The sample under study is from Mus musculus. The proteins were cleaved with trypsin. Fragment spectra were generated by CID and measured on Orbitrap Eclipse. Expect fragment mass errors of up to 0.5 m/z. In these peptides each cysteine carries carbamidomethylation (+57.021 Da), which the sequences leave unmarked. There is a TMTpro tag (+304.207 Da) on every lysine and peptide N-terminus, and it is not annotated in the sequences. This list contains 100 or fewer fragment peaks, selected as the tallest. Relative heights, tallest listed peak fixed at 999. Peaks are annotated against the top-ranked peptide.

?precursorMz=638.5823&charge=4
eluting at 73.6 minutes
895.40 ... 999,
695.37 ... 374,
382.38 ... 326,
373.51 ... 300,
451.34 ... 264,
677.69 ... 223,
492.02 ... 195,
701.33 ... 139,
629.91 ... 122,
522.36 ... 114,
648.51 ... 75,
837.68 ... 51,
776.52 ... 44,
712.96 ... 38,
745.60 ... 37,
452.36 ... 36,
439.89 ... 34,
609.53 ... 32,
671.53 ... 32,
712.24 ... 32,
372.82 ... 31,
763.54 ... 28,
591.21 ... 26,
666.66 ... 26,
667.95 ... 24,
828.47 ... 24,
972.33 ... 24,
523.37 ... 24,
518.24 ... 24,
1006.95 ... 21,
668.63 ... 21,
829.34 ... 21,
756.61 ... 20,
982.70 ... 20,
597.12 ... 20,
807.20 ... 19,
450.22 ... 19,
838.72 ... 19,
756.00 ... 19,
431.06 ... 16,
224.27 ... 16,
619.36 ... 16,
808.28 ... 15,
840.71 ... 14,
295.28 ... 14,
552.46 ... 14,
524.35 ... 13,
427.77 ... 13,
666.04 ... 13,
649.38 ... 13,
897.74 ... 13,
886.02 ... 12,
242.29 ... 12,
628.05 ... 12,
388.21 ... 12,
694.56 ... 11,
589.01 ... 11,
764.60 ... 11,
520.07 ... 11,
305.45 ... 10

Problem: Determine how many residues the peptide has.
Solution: It has 18 residues.

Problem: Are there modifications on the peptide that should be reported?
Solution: Negative.

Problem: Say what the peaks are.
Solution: [(451.34, "y1 +K"), (522.36, "y2 +A"), (609.53, "y3 +S"), (666.66, "y4 +G"), (763.54, "y5 +P"), (382.38, "y5++"), (439.89, "y6++ +D"), (982.70, "b6"), (492.02, "b6++"), (837.68, "b12++"), (895.40, "b13++ +D"), (972.33, "b15++ +PG"), (648.51, "y4-H2O"), (745.60, "y5-H2O"), (776.52, "y12-H2O++"), (667.95, "b9-H2O++"), (828.47, "b12-H2O++"), (452.36, "y1 isotope"), (523.37, "y2 isotope"), (649.38, "y4-H2O isotope"), (764.60, "y5 isotope")]

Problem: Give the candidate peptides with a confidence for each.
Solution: HDPSLQPWSASYDPGSAK
Reliability: confident

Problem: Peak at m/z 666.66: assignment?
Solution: m/z 666.66 is identified as y4, representing the last 4 residues (GSAK), charge 1+.

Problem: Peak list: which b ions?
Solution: b6, b12, b13 and b15.